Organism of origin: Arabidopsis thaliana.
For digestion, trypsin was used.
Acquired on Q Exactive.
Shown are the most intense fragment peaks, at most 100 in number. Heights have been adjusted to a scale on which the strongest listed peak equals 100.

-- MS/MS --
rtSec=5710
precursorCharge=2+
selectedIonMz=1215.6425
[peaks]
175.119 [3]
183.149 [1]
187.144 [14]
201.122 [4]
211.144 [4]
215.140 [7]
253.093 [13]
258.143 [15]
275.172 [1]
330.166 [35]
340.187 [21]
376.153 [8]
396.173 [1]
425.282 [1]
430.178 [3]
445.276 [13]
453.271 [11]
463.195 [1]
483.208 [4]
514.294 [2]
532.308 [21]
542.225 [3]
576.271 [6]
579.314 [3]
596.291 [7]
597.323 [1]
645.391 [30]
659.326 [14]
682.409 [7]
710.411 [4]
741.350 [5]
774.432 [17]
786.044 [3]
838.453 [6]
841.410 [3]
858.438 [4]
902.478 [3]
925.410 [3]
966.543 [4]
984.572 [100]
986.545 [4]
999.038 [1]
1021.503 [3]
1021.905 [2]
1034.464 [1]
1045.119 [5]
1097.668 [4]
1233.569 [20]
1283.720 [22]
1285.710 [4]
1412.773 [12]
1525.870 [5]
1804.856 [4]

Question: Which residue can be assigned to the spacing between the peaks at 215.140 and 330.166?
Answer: A residue mass of 115.027, that of aspartate (D), matches the observed gap of 115.026.

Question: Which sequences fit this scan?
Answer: TLDLSNNFLEGEIPLELSGLQK
Confidence: firm, 99%
Runners-up: none found

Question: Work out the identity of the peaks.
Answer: y9 (984.572); b3 (330.166); y6 (645.391); y12 (1283.720); y5 (532.308); EIP internal (340.187); y7 (774.432); y2-NH3 (258.143); a2 (187.144); y4 (445.276); y13 (1412.773); EIPL internal (453.271); b2 (215.140); y14 (1525.870); b7-NH3 (741.350); LS internal (201.122); IP internal (211.144); y10 (1097.668); y5-H2O (514.294); y2 (275.172); PLELSG internal (597.323); SNNF internal (463.195); IP-CO internal (183.149)

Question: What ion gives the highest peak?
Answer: mz=984.572; ion=y9; description=the last 9 residues (PLELSGLQK), charge 1+